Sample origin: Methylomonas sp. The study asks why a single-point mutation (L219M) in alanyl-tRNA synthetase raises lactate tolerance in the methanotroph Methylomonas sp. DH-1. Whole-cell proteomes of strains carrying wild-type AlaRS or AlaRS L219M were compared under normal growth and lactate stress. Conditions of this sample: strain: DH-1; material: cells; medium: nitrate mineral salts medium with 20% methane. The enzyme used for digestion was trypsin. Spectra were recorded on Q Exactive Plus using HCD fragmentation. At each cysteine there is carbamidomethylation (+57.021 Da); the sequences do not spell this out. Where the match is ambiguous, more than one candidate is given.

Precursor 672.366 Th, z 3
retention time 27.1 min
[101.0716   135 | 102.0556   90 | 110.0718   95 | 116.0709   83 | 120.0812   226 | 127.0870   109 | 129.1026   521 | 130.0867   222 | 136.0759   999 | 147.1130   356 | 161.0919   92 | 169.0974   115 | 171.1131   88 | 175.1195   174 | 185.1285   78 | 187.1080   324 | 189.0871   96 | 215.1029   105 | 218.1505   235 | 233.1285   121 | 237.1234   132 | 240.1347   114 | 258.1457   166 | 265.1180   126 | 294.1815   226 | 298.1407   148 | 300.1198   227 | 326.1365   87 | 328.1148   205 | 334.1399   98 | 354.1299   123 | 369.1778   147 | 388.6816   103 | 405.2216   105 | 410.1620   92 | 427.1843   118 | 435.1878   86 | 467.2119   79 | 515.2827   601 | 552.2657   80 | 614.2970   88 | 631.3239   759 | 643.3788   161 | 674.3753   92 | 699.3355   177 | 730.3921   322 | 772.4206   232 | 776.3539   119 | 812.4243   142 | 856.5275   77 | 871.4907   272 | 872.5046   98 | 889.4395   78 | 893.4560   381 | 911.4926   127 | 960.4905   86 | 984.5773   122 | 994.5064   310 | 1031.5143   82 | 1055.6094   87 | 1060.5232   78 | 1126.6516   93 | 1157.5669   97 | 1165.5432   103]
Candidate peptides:
#1 YPTTQQGLAALVEKPAEAK | 98%
Modified residues: none | Molecular formula: C90H147N23O29 | Calculated monoisotopic mass: 2014.0735 Da | Bond coverage: 10 of 18 | Neutral mass: 2014.076 Da | Residues the ladder does not order: Y1-G7, P15-E17
Assigned peaks: 147.1130 y1; 218.1505 y2; 515.2827 y5; 258.1457 y5²⁺; 643.3788 y6; 772.4206 y7; 871.4907 y8; 984.5773 y9; 1055.6094 y10; 1126.6516 y11; 776.3539 b7; 889.4395 b8; 960.4905 b9; 1031.5143 b10; 129.1026 y1-H2O; 130.0867 y1-NH3; 233.1285 a2; 298.1407 PAE internal; 369.1778 PAEA internal; 101.0716 imm. Q; 102.0556 imm. E; 136.0759 imm. Y